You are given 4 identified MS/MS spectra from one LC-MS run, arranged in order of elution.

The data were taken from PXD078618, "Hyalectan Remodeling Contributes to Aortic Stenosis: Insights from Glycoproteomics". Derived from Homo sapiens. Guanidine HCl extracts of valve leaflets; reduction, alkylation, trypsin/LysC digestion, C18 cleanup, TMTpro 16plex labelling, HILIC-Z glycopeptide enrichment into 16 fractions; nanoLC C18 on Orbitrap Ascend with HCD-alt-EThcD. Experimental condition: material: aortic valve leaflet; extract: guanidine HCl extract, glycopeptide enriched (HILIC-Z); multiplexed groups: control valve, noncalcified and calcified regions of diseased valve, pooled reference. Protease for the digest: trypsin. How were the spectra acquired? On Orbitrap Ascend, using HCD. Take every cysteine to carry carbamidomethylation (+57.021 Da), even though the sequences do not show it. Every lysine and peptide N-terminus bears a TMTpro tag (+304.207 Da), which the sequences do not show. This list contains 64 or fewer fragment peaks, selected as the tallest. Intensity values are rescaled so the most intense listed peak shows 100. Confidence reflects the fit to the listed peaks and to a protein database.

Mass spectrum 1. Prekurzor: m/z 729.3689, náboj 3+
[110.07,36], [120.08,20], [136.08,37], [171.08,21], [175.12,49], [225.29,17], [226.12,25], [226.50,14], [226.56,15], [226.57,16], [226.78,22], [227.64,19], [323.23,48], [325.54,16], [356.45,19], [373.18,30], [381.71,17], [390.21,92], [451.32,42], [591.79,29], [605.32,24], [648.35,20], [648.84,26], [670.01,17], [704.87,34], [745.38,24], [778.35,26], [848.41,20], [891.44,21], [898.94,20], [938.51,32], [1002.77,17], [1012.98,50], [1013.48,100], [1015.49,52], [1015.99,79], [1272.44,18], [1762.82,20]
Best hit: ADRDQYELLCLDNTR
ID confidence: high, 90%
Interpreted peaks: {"390.21": "y3", "175.12": "y1", "136.08": "Imm-Y", "704.87": "b9++", "373.18": "y3-NH3", "591.79": "b7++", "778.35": "y6", "745.38": "b4-NH3", "891.44": "y7", "898.94": "b12++", "848.41": "y13++", "381.71": "b4++"}

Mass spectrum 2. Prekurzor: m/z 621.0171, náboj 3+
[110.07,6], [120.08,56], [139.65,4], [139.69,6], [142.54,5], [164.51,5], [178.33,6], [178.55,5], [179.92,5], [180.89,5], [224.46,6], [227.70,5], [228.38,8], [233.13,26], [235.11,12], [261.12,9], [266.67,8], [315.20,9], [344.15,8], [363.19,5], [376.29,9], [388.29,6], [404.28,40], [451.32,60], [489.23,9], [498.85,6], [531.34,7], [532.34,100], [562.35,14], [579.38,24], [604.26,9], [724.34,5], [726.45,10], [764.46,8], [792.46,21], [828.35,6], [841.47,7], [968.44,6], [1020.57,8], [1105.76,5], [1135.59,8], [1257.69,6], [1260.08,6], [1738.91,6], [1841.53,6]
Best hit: VQPYLDDFQK
ID confidence: very high, 99%
Interpreted peaks: {"532.34": "b2", "451.32": "y1", "120.08": "Imm-F", "404.28": "b1", "233.13": "PY-CO internal", "579.38": "y2", "792.46": "b4", "562.35": "y2-NH3", "726.45": "y3", "261.12": "PY internal", "376.29": "a1", "489.23": "PYLD internal", "604.26": "PYLDD internal", "1135.59": "b7", "1020.57": "b6", "764.46": "a4", "344.15": "LDD internal", "841.47": "y4"}

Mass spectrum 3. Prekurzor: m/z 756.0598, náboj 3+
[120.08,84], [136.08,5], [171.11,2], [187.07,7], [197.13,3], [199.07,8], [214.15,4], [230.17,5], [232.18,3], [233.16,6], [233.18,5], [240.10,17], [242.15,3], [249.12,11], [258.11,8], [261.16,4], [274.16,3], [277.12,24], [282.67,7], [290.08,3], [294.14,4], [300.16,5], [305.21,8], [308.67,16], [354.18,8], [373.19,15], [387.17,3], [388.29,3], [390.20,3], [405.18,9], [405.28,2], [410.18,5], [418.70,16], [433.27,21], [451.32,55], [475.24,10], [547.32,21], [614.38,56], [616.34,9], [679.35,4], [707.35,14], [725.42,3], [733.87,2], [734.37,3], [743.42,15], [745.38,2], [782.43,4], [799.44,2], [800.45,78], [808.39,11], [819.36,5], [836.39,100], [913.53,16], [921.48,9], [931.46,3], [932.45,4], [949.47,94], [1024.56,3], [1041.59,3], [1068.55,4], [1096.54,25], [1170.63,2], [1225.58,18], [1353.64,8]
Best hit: QNCELFEQLGEYK
ID confidence: very high, 99%
Interpreted peaks: {"836.39": "b4", "949.47": "b5", "120.08": "Imm-F", "800.45": "y4", "614.38": "y2", "451.32": "y1", "1096.54": "b6", "277.12": "FE internal", "547.32": "b2", "433.27": "b1", "1225.58": "b7", "240.10": "EQ-H2O internal", "913.53": "y5", "743.42": "y3", "707.35": "b3", "808.39": "a4", "249.12": "FE-CO internal", "405.18": "FEQ internal", "921.48": "a5", "258.11": "EQ internal", "1353.64": "b8", "305.21": "whole tag", "187.07": "GE internal", "233.16": "LF-CO internal", "136.08": "Imm-Y", "300.16": "LGE internal", "819.36": "b4-NH3", "1068.55": "a6", "679.35": "a3", "782.43": "y4-H2O", "261.16": "LF internal", "932.45": "b5-NH3", "214.15": "QL-CO internal", "290.08": "CE internal", "1041.59": "y6", "725.42": "y3-H2O", "242.15": "QL internal", "390.20": "ELF internal", "1024.56": "y6-NH3", "931.46": "b5-H2O", "387.17": "FEQ-H2O internal", "1170.63": "y7", "171.11": "LG internal", "405.28": "a1"}

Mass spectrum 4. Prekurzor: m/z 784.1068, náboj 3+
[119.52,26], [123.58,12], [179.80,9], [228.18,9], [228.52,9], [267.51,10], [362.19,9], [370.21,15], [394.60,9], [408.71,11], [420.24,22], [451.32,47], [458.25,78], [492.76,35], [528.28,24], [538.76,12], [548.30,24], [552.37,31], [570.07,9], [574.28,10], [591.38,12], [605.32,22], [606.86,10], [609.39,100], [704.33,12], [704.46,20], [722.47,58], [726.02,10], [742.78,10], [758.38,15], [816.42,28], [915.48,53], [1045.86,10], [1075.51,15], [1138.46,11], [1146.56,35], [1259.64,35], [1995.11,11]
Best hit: DQGPNVCALQQILGTK
ID confidence: very high, 99%
Interpreted peaks: {"609.39": "y3", "722.47": "y4", "915.48": "b6", "451.32": "y1", "1259.64": "b9", "1146.56": "b8", "552.37": "y2", "816.42": "b5", "548.30": "b2", "605.32": "b3", "420.24": "b1", "704.46": "y4-H2O", "1075.51": "b7", "370.21": "LQQ internal", "591.38": "y3-H2O"}